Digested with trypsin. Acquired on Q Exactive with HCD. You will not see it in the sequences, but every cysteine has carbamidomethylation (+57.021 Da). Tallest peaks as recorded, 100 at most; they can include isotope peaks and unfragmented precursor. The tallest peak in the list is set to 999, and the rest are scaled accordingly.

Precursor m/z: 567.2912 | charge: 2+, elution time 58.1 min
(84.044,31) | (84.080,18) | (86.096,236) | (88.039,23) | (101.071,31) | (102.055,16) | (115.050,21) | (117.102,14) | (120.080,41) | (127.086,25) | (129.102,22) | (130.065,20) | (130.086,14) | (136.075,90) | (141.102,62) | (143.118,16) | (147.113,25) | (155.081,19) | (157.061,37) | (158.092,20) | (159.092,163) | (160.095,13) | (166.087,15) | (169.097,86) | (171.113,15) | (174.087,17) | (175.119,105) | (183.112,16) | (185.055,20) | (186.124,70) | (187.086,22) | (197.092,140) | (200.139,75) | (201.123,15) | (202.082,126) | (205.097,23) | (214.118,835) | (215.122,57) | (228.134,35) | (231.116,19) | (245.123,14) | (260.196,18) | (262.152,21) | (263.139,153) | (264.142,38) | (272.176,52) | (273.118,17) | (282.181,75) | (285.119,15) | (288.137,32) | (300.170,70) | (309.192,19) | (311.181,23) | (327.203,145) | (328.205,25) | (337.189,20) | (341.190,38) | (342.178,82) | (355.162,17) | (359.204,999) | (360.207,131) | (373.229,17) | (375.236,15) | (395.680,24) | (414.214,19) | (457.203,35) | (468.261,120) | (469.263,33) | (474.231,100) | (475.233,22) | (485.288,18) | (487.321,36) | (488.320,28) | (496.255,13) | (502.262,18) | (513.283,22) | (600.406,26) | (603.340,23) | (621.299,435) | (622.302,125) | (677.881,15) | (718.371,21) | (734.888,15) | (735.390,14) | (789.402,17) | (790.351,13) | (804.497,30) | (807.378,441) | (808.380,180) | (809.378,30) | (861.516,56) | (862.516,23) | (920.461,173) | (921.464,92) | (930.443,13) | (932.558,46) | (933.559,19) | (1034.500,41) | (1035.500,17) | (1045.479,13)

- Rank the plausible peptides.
  VNLWFDPSR - 0.99

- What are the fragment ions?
  86.096 imm(L/I); 88.039 imm(D); 120.080 imm(F); 158.092 y1-NH3; 159.092 imm(W); 160.095 imm(W) M+1; 175.119 y1; 186.124 a2; 197.092 b2-NH3; 200.139 NL-CO internal; 214.118 b2; 215.122 b2 M+1; 228.134 NL internal; 245.123 y2-NH3; 262.152 y2; 272.176 LW-CO internal; 300.170 LW internal; 309.192 b3-H2O; 327.203 b3; 328.205 b3 M+1; 341.190 y3-H2O; 342.178 y3-NH3; 359.204 y3; 360.207 y3 M+1; 395.680 y6-NH3++; 414.214 NLW internal; 457.203 y4-NH3; 474.231 y4; 475.233 y4 M+1; 485.288 a4; 496.255 b4-NH3; 513.283 b4; 621.299 y5; 622.302 y5 M+1; 790.351 y6-NH3; 807.378 y6; 808.380 y6 M+1; 809.378 y6 M+2; 920.461 y7; 921.464 y7 M+1; 1034.500 y8; 1035.500 y8 M+1

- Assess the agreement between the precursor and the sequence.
  Since the calculated m/z is 567.2905, the error works out to +1.1 ppm.